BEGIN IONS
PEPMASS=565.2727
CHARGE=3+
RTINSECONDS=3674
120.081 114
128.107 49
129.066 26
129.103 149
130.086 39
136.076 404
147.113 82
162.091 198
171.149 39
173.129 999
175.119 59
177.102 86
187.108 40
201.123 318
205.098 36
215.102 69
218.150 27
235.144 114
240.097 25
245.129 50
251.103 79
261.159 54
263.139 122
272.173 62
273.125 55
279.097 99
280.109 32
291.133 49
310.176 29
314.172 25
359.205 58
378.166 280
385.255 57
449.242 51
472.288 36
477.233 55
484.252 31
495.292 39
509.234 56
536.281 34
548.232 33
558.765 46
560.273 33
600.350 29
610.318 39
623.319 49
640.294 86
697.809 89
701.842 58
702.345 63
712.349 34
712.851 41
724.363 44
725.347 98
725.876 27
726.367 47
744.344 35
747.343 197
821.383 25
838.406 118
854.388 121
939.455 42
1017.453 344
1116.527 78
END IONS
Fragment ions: a2 (173.129), imm(Y) (136.076), y8 (1017.453), b2 (201.123), internal VDY (378.166), y12++ (747.343), y1-H2O (129.103), internal YV (263.139), y7 (854.388), internal YV-CO (235.144), internal DY (279.097), y6 (725.347), y11++ (697.809), y10++ (640.294), y1 (147.113), internal DY-CO (251.103), y9 (1116.527), internal VD (215.102), y8++ (509.234), internal VVDY (477.233), y9++ (558.765), internal VD-CO (187.108), y1-NH3 (130.086), y4 (495.292), y5 (610.318), b5-H2O (560.273), y2 (310.176), internal VVD (314.172)
Plausible peptides:
  TVVDYVYEDDGKYK: 99%
Mass error: +4.7 ppm
Matched intensity: 69%
Bond coverage: 11 of 13
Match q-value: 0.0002
Order not fixed by the main ion series: T1-V2, G11-K12

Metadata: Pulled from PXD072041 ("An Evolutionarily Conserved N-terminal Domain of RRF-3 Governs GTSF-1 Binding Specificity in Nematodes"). Organisms in this study: Caenorhabditis briggsae and Pristionchus pacificus. The protein sample was treated with trypsin for digestion. Spectra were recorded on Q Exactive Plus using HCD fragmentation.